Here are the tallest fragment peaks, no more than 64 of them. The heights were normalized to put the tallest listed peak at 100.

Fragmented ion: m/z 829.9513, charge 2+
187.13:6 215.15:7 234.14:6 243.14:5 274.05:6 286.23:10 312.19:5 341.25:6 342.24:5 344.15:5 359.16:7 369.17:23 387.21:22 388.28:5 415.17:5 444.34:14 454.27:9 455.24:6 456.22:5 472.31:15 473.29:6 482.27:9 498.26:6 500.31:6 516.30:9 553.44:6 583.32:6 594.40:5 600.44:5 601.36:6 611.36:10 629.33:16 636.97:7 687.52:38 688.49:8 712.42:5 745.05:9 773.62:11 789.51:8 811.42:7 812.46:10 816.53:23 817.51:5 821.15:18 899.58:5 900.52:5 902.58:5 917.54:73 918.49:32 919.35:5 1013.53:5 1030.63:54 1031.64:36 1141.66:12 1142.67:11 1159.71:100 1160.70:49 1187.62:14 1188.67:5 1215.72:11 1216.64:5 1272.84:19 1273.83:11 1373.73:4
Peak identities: {"y(2) +SK": 234.14, "y(4) +PL": 444.34, "y(5) +R": 600.44, "y(6) +S": 687.52, "y(7) +E": 816.53, "y(8) +T": 917.54, "y(9) +I": 1030.63, "y(9)++": 516.30, "y(10) +E": 1159.71, "y(11) +I": 1272.84, "y(11)++": 636.97, "y(12) +T": 1373.73, "y(13)++ +D": 745.05, "y(14)++ +G": 773.62, "b(3) +LGD": 286.23, "b(4) +T": 387.21, "b(5) +I": 500.31, "b(6) +E": 629.33, "b(11)": 1215.72, "y(8)-H2O": 899.58, "y(10)-H2O": 1141.66, "b(4)-H2O": 369.17, "b(5)-H2O": 482.27, "b(6)-H2O": 611.36, "a(4)": 359.16, "a(5)": 472.31, "a(6)": 601.36, "prec-H2O++": 821.15, "b(4) isotope": 388.28, "y(6) isotope": 688.49, "y(7) isotope": 817.51, "y(8) isotope": 918.49, "y(9) isotope": 1031.64, "y(10) isotope": 1160.70, "b(11) isotope": 1216.64, "y(11) isotope": 1273.83}
Call: LGDTIEITESRPLSK
Certainty: confident, 99%
Modifications: none
Monoisotopic mass: 1657.8887 Da
Precursor mass error: -0.4 ppm
Matched intensity: 80%
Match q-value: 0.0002

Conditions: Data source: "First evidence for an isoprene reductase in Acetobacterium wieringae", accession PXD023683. The sample: organism: enrichment culture (Acetobacterium wieringae and Comamonas sp.); material: cells; medium: H2/bicarbonate minimal medium; treatment: no isoprene; time: 10 days. The peptides result from digestion with trypsin. The fragmentation method was HCD, and the measurements were made on Orbitrap Fusion Lumos. Expect fragment mass errors of up to 0.5 m/z.